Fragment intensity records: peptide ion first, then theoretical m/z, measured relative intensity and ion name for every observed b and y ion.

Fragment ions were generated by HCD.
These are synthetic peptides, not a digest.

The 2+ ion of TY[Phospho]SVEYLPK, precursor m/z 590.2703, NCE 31
[147.113, 100] = y1
[244.166, 999] = y2
[345.085, 460] = b2
[357.250, 120] = y3
[432.117, 160] = b3
[520.313, 100] = y4
[531.185, 70] = b4
[649.356, 140] = y5
[660.228, 100] = b5
[748.424, 80] = y6
[823.291, 50] = b6
[835.456, 410] = y7
[936.375, 10] = b7
[1078.486, 110] = y8

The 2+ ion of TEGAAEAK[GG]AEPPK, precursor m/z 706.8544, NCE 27
[147.113, 10] = y1
[231.098, 230] = b2
[244.166, 100] = y2
[288.119, 230] = b3
[341.218, 999] = y3
[359.156, 170] = b4
[430.193, 90] = b5
[470.261, 90] = y4
[492.261, 20] = y8++
[527.780, 60] = y9++
[541.298, 120] = y5
[559.236, 70] = b6
[563.299, 50] = y10++
[585.275, 10] = b11++
[591.809, 430] = y11++
[630.273, 40] = b7
[656.331, 50] = y12++
[783.436, 170] = y6
[854.473, 300] = y7
[872.411, 70] = b8
[943.448, 50] = b9
[983.516, 350] = y8
[1054.553, 400] = y9
[1072.491, 400] = b10
[1125.590, 70] = y10
[1169.543, 30] = b11
[1182.611, 390] = y11

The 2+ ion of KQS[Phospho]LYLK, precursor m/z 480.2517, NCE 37
[147.113, 999] = y1
[257.161, 274] = b2
[260.197, 548] = y2
[423.260, 306] = y3
[424.159, 32] = b3
[536.344, 81] = y4
[700.307, 48] = b5

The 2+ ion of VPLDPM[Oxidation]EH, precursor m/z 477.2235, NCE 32
[156.077, 230] = y1
[197.128, 140] = b2
[265.107, 20] = y4++
[285.119, 110] = y2
[310.213, 20] = b3
[425.239, 50] = b4
[427.689, 999] = y7++
[432.155, 50] = y3
[529.208, 969] = y4
[644.234, 490] = y5
[757.319, 350] = y6
[854.371, 130] = y7

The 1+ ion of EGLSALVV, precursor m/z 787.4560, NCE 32
[187.071, 234] = b2
[217.155, 156] = y2
[300.155, 337] = b3
[330.239, 26] = y3
[387.187, 182] = b4
[458.225, 999] = b5
[571.309, 714] = b6
[670.377, 169] = b7